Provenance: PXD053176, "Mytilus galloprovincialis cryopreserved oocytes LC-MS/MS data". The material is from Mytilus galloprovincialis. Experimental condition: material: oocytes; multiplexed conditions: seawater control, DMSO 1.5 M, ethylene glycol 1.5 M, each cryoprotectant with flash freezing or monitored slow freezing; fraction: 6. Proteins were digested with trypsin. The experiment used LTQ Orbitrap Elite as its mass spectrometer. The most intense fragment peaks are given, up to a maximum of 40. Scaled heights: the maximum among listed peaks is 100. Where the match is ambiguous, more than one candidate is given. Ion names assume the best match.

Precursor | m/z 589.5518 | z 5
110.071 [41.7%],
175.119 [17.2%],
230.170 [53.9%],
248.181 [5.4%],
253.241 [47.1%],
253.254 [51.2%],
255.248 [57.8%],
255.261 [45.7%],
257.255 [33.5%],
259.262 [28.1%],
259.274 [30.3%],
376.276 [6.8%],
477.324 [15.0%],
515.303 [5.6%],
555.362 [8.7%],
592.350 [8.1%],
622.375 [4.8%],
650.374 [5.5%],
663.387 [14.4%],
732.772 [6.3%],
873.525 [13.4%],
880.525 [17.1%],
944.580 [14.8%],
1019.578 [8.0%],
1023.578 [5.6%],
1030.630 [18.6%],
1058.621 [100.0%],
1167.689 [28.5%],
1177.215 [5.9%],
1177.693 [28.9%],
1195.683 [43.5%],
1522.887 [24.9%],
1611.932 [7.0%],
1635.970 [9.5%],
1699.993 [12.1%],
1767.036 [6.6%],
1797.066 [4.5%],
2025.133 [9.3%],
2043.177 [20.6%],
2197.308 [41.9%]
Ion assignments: 110.071 -> H immonium, 230.170 -> tag ion, 376.276 -> y1, 477.324 -> y2, 592.350 -> y3, 650.374 -> int(YEK(tmt)), 663.387 -> y4, 873.525 -> y6, 944.580 -> b4, 1030.630 -> a5, 1058.621 -> b5, 1167.689 -> b14-H2O++, 1195.683 -> b6, 1522.887 -> y9, 1635.970 -> y10
Candidates:
1. (tmt)-IDK(tmt)ENHLIYEK(tmt)PIADTK(tmt) - 0.99
Monoisotopic mass: 2942.7252 Da
Matched intensity: 44%
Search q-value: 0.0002
Protein's organism: Mytilus galloprovincialis
Precursor neutral mass: 2942.723 Da
Order taken from the database: I1-E4, Y9-K11, P12-I13